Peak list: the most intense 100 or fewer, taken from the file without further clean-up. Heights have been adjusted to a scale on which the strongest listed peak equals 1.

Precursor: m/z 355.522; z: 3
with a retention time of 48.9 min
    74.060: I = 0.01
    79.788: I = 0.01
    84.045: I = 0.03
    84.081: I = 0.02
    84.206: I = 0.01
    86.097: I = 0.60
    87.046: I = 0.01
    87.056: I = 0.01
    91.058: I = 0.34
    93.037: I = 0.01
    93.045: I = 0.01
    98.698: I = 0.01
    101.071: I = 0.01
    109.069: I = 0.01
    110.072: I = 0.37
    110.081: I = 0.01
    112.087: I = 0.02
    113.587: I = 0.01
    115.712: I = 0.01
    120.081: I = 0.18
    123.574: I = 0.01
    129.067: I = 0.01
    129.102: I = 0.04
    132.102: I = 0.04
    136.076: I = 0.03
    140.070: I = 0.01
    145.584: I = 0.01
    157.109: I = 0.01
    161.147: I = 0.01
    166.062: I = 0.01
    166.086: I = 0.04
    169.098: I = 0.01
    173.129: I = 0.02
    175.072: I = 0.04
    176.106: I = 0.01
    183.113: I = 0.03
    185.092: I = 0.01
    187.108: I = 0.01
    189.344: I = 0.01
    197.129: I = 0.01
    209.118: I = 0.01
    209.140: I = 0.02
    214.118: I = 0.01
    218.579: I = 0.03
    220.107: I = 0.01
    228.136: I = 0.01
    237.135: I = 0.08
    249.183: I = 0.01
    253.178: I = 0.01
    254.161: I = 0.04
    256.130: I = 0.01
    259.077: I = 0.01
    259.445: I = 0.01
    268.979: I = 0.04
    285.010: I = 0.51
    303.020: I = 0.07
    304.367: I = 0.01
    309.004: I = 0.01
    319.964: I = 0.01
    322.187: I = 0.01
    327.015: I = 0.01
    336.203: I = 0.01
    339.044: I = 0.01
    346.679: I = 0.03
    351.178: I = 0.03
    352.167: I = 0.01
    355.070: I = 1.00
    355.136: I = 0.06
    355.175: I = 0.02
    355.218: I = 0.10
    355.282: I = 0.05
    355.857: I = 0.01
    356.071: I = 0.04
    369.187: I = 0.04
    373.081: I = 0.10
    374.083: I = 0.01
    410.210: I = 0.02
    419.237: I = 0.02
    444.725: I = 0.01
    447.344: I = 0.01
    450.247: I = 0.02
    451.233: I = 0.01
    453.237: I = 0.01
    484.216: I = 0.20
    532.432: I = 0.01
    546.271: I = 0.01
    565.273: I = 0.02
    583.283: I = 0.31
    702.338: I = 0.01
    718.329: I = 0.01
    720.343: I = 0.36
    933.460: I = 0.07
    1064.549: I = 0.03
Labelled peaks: 132.102 is y1+ +I | 254.161 is b2+ +RP | 369.187 is b3+ +D | 484.216 is b4+ +D | 583.283 is b5+ +V | 720.343 is b6+ +H | 410.210 is b7++ +V | 933.460 is b8+ +N | 228.136 is y2-H2O+ | 237.135 is b2-NH3+ | 351.178 is b3-H2O+ | 565.273 is b5-H2O+ | 702.338 is b6-H2O+ | 1064.549 is p+ | 214.118 is int VN | 336.203 is int VHV | 450.247 is int VHVN | 451.233 is int DVHV | 86.097 is Imm-L/I | 87.056 is Imm-N | 110.072 is Imm-H | 112.087 is Imm-R-NH3
Best candidate: RPDDVHVNI (99%)
Mods: none
Explained intensity: 42%
Cleavages seen: 7 of 8
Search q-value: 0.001

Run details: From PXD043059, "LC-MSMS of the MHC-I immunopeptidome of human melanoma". Species: Homo sapiens. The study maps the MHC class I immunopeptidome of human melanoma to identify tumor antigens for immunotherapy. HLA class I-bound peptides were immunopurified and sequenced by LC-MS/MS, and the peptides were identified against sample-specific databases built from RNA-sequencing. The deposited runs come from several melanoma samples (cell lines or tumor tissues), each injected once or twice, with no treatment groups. Sample conditions: extract: MHC class I immunoprecipitated peptides. No protease was used to prepare these peptides. Mass spectrometer used: orbitrap.